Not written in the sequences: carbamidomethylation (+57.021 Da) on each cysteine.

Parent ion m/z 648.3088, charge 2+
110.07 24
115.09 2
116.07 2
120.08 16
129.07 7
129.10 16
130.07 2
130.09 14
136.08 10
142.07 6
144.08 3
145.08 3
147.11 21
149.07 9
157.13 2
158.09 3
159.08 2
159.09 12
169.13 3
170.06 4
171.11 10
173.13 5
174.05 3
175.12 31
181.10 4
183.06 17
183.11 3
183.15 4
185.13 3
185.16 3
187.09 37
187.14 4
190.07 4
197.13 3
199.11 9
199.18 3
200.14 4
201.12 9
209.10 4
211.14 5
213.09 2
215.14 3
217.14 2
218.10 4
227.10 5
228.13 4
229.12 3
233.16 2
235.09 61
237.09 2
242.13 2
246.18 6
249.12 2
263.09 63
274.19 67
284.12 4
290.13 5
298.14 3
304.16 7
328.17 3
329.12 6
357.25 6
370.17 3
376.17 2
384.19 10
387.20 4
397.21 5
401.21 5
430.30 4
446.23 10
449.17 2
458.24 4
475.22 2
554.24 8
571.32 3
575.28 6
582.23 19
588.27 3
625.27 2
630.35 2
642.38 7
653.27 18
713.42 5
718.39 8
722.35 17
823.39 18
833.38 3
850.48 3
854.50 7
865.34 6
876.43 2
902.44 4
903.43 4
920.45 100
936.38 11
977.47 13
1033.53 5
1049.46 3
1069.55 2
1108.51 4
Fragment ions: 175.12 = y1 +R; 274.19 = y2 +V; 446.23 = y4 +GD; 575.28 = y5 +E; 722.35 = y6 +F; 823.39 = y7 +T; 920.45 = y8 +P; 1033.53 = y9 +I; 263.09 = b2 +MM; 376.17 = b3 +I; 158.09 = y1-17; 902.44 = y8-18; 903.43 = y8-17; 235.09 = a2; 171.11 = int(PT-28); 181.10 = int(PT-18); 183.15 = int(IP-28); 199.11 = int(PT); 211.14 = int(IP); 249.12 = int(TF); 449.17 = int(FEGD); 475.22 = int(PTFE); 120.08 = imm. F
Call: MMIPTFEGDVR
Assignment confidence: very strong, 99%
Runners-up: none in contention
Mods: none; Theoretical neutral mass: 1294.6050 Da; Share of listed intensity explained: 48%; Cleavages seen: 8 of 10

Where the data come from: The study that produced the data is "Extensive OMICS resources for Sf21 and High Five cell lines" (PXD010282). Species in the dataset: Spodoptera frugiperda and Trichoplusia ni. Recorded for this sample: strain: Sf21; material: cells; extract: tryptic peptides, high pH reversed-phase prefractionated; method: MaxQuant Andromeda peak list, HCD FTMS. Protease: trypsin. Peaks come from MaxQuant's processed lists, in which most multiply charged fragments are given as 1+.